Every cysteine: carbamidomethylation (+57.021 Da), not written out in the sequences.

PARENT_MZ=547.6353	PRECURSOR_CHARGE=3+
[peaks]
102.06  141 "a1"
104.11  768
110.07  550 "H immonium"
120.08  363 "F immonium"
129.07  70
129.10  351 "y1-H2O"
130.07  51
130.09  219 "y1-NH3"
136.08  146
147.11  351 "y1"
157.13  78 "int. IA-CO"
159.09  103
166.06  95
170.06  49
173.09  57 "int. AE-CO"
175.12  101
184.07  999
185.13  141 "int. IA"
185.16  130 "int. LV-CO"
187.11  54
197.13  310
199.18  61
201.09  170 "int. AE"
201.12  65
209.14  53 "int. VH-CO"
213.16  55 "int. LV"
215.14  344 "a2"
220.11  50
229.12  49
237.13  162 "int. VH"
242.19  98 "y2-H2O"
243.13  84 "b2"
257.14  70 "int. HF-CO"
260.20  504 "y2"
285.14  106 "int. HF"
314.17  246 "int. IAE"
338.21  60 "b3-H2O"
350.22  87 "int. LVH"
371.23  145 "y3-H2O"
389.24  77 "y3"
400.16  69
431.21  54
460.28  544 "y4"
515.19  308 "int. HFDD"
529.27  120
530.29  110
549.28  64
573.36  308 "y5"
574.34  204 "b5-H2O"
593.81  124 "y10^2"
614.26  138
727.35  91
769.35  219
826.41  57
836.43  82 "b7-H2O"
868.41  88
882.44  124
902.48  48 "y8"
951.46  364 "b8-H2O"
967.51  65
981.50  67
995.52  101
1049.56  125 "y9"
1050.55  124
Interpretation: ELLVHFDDVIAELK
Posterior probability: 99%
Mods: none
Calculated mass: 1639.8821 Da
Mass error: +1.2 ppm
Matched intensity: 60%
Bonds covered: 9 of 13
Observed mass: 1639.884 Da

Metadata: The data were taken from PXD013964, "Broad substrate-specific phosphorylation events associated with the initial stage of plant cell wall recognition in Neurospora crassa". Species: Neurospora crassa. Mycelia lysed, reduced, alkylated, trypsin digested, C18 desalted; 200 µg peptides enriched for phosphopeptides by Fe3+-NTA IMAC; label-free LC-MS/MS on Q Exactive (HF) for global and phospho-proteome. Sample conditions: strain: FGSC 2489; genotype: wild type; medium: Vogel's salts, pre-grown on 2% sucrose; treatment: cellobiose; dose: 0.5%; time: 2 minute. The protease here was trypsin.